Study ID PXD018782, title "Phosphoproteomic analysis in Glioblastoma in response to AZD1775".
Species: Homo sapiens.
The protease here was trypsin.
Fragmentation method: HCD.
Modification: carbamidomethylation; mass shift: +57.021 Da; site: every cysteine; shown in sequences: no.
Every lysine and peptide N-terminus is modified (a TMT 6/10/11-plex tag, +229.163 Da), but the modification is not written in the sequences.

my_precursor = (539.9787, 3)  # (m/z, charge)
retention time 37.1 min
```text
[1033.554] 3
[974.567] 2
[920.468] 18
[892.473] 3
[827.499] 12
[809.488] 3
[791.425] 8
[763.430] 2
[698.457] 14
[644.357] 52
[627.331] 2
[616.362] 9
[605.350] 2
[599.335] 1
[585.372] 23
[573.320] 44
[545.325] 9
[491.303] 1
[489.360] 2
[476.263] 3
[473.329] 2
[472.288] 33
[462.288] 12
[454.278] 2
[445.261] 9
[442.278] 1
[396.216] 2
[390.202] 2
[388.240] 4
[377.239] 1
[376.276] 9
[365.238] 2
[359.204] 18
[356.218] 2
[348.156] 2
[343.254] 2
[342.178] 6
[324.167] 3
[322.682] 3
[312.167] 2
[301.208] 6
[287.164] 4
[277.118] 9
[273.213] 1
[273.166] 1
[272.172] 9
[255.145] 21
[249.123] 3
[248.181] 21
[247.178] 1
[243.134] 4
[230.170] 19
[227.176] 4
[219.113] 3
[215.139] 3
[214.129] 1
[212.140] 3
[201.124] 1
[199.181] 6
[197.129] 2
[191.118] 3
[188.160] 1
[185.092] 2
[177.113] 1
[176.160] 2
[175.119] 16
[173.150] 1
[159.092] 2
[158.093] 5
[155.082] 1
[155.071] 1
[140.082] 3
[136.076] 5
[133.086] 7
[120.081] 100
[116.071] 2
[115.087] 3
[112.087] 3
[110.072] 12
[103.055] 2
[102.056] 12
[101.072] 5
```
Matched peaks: 101.072 imm Q, 102.056 imm E, 112.087 imm R-NH3, 120.081 imm F, 158.093 y1-NH3, 175.119 y1, 185.092 int. SP, 191.118 int. AF-CO, 199.181 int. LI-CO, 201.124 int. LS, 215.139 int. EL-CO, 219.113 int. AF, 227.176 int. LI, 230.170 cleaved tag, 243.134 int. EL, 249.123 int. FE-CO, 255.145 y2-NH3, 272.172 y2, 273.213 a1, 277.118 int. FE, 301.208 b1, 342.178 y3-NH3, 348.156 int. AFE, 356.218 int. ELI, 359.204 y3, 388.240 b2, 390.202 int. FEL, 445.261 b3, 454.278 y4-H2O, 472.288 y4, 545.325 a4, 573.320 b4, 585.372 y5, 616.362 a5, 627.331 b5-NH3, 644.357 b5, 698.457 y6, 763.430 a6, 791.425 b6, 809.488 y7-H2O, 827.499 y7, 892.473 a7, 920.468 b7, 974.567 y8, 1033.554 b8
Call: ASGQAFELILSPR (confident)
Modified residues: only the fixed ones
Explained intensity: 81%
Bond coverage: 12 of 12
Source protein: Stathmin (STMN1, P16949)
Taxon: Homo sapiens
Stretches of unproven order: none